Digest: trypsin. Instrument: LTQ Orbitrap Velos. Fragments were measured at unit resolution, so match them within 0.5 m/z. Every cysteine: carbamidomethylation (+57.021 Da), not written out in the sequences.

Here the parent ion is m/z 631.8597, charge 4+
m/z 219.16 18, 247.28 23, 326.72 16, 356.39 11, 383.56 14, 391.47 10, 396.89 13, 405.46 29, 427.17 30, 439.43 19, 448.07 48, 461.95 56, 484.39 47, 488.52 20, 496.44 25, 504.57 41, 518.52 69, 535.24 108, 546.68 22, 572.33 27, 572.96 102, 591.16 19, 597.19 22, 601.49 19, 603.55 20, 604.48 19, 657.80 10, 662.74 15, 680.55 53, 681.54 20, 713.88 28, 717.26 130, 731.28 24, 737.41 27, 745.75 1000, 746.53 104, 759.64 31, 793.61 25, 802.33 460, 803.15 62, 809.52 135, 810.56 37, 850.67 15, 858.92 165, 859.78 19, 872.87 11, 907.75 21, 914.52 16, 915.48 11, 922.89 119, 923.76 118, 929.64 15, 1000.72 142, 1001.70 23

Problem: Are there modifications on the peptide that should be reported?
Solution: Yes, record oxidation on M14.

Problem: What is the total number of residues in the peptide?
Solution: Residue count: 23.

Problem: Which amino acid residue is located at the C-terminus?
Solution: K (lysine).

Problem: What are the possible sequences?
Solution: KNLAGPVEIIGNIM[+15.9949]EISNLLNKK - high, 99%

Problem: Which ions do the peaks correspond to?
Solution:
ion	m/z
y(12)²⁺	717.26
y(13)²⁺ +G	745.75
y(14)²⁺ +I	802.33
y(14)³⁺	535.24
y(15)²⁺ +I	858.92
y(15)³⁺	572.96
b(4)	427.17
b(7) +GPV	680.55
b(8) +E	809.52
b(8)²⁺	405.46
b(9)²⁺ +I	461.95
b(10)²⁺ +I	518.52
y(16)²⁺ or b(9)	922.89
b(7) isotope	681.54
b(8) isotope	810.56